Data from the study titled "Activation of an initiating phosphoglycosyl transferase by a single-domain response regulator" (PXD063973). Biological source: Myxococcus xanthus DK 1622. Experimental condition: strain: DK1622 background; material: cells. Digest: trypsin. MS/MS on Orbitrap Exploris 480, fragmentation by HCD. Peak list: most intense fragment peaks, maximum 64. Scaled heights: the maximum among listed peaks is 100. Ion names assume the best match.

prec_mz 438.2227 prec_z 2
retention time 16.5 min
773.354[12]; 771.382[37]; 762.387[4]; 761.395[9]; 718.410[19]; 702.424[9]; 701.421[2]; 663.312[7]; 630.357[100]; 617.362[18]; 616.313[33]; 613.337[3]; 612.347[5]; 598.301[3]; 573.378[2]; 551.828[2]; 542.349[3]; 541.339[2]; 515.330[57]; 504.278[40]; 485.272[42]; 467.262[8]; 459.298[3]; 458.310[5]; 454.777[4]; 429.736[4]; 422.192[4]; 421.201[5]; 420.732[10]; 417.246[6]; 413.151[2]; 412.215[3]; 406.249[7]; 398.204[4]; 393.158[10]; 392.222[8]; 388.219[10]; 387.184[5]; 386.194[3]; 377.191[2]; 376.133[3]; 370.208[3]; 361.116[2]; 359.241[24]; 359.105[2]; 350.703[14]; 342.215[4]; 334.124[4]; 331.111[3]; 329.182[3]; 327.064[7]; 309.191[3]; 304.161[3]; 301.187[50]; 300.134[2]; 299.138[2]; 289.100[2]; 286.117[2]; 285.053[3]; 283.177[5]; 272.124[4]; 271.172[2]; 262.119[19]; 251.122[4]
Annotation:
| m/z | ion |
|---|---|
| 359.241 | y3 +LAR |
| 458.310 | y4 +V |
| 515.330 | y5 +G |
| 630.357 | y6 +D |
| 761.395 | y7 +M |
| 361.116 | b3 +NMD |
| 342.215 | y3-NH3 |
| 612.347 | y6-H2O |
| 272.124 | int(DGV) |
Shortlist:
#1 NMDGVLAR - 99%
Formula: C35H62N12O12S | Calculated monoisotopic mass: 874.4331 Da | Backbone bonds with an ion: 5 of 7 | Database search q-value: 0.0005 | From protein: C4-type zinc finger domain protein, DksA/TraR family (MXAN_5718, Q1D0G7) | Protein positions: 61-68
Further peaks fit a co-eluting peptide: NFMPSPGK, 2+, precursor 439.22. Ions: b2 262.119, y3 301.187, y4 388.219, b3 393.158, y5 485.272, y6 616.313